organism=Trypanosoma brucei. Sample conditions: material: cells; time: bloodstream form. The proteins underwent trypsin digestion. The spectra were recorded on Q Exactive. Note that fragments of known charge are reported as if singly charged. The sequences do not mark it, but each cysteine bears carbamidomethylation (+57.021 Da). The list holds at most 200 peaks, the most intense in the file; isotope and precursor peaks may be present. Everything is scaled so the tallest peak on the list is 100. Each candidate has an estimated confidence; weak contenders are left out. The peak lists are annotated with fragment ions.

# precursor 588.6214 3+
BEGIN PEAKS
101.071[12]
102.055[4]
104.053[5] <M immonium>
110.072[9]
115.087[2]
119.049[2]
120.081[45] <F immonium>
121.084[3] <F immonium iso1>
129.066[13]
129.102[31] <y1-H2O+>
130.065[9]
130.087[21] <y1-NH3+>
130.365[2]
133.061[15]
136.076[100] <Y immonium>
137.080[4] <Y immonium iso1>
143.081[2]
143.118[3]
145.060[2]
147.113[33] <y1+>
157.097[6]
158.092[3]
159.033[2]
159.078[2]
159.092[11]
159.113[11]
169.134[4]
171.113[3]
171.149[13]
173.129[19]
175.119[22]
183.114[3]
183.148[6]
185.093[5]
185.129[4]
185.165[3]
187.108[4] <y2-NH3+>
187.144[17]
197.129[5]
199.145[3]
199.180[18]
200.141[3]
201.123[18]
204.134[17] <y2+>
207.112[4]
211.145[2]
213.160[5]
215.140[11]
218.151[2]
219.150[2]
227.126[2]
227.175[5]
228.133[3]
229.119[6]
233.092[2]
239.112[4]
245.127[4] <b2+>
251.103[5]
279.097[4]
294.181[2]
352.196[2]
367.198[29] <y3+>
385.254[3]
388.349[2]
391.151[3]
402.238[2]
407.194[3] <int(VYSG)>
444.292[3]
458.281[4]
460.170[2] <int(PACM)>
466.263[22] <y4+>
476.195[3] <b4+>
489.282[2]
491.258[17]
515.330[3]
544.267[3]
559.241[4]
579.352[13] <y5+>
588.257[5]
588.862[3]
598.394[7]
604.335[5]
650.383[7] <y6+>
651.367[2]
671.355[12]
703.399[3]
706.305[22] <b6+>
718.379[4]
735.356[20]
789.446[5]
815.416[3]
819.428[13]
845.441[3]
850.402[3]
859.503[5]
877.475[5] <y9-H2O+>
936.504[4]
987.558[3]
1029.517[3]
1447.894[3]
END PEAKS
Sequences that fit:
#1 FPACMVYSGTAIVYGK	almost certain, 99%
Modified residues: only the fixed ones | Chemical formula: C81H122N18O22S2 | Mass error: +0.1 ppm | Bonds covered: 9 of 15 | Protein match: Probable calcium-transporting ATPase (TBA1, P35315) | Neutral mass: 1762.842 Da | Order not fixed by the main ion series: F1-P2, A3-C4, M5-V6, Y7-T10